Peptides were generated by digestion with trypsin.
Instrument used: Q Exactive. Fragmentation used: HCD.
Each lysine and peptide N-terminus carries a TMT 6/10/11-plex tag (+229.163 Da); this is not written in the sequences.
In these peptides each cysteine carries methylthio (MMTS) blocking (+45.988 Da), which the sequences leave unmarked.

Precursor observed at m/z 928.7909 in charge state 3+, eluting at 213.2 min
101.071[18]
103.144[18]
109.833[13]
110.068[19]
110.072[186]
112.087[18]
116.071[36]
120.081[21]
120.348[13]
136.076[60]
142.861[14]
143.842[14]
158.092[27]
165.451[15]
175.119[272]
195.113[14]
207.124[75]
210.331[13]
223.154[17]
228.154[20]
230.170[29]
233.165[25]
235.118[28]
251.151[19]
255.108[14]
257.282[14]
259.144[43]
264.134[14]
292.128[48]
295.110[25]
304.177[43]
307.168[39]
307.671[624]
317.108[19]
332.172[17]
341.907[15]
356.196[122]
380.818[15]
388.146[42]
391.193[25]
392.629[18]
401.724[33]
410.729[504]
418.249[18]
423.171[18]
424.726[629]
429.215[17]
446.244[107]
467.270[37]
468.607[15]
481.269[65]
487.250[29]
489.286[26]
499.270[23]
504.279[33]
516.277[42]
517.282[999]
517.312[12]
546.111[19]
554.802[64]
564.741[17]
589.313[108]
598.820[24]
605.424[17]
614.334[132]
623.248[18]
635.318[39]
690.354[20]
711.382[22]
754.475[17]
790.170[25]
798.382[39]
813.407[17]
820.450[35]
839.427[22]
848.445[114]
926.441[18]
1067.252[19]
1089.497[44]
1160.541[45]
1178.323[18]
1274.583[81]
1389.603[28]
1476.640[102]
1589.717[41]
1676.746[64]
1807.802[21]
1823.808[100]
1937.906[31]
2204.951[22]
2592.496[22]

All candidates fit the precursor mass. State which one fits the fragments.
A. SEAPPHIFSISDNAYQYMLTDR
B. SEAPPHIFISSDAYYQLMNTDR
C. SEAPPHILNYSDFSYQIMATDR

Option A: SEAPPHIFSISDNAYQYMLTDR.

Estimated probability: 0.99
Peak assignments:
101.07,imm(Q)
110.07,imm(H)
112.09,imm(R-NH3)
120.08,imm(F)
136.08,imm(Y)
158.09,y(1)-NH3
175.12,y(1)
195.11,internal PP
207.12,internal PH-CO
223.15,internal HI-CO
230.17,tag ion
235.12,internal PH
251.15,internal HI
264.13,internal YQ-CO
292.13,internal YQ
295.11,internal YM
317.11,internal SDN
332.17,internal PPH
388.15,internal SDNA
391.19,y(3)
418.25,a(2)
423.17,internal QYM
424.73,b(6)²⁺
446.24,b(2)
481.27,b(7)²⁺
487.25,y(4)-NH3
489.29,a(3)
499.27,b(3)-H2O
504.28,y(4)
517.28,b(3)
554.80,b(8)²⁺
589.31,b(9)-H2O²⁺
614.33,b(4)
635.32,y(5)
711.38,b(5)
798.38,y(6)
820.45,a(6)
839.43,b(14)-H2O²⁺
848.45,b(6)
926.44,y(7)
1089.50,y(8)
1160.54,y(9)
1274.58,y(10)
1389.60,y(11)
1476.64,y(12)
1589.72,y(13)
1676.75,y(14)